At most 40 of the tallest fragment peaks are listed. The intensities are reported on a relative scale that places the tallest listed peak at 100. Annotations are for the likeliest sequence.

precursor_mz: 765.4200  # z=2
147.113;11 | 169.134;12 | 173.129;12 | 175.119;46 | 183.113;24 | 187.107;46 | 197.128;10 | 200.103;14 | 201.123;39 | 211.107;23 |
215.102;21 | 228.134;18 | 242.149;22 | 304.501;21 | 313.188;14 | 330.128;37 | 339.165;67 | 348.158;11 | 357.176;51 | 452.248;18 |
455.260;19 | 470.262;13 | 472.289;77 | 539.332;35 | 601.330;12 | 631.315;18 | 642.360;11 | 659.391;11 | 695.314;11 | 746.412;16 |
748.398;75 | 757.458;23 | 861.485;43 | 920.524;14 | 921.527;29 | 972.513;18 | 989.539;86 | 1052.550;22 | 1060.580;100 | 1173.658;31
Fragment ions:
1060.580: y9
989.539: y8
472.289: y4
748.398: y6
339.165: b3-H2O
357.176: b3
175.119: y1
861.485: y7
201.123: a2
1173.658: y10
211.107: b2-H2O
242.149: QL internal
455.260: y4-NH3
452.248: b4-H2O
228.134: VQ internal
972.513: y8-NH3
200.103: AQ internal
313.188: QLA internal
470.262: b4
601.330: y5
642.360: y11-H2O(2+)
Proposed peptides: {"EVQLAQIFEPLSR": "99%"}
Chemical formula: C69H112N18O21
Precursor error: +0.3 ppm
Matched intensity: 68%
Bond coverage: 8 of 12
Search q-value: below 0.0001
Protein match: Sister chromatid cohesion protein PDS5 homolog A (PDS5A, Q29RF7)
Location: 751-763

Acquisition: Species sampled: Homo sapiens. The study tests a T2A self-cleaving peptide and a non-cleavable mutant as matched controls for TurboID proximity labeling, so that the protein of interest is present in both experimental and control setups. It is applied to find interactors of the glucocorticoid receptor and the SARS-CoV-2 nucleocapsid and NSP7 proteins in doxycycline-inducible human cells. Recorded for this sample: material: cells; extract: streptavidin pull-down of biotinylated proteins. The peptides come from proteins digested with trypsin. MS/MS acquired on Q Exactive HF. These are deconvoluted peaks, so an ion of higher charge, the precursor included, can appear at its 1+ m/z.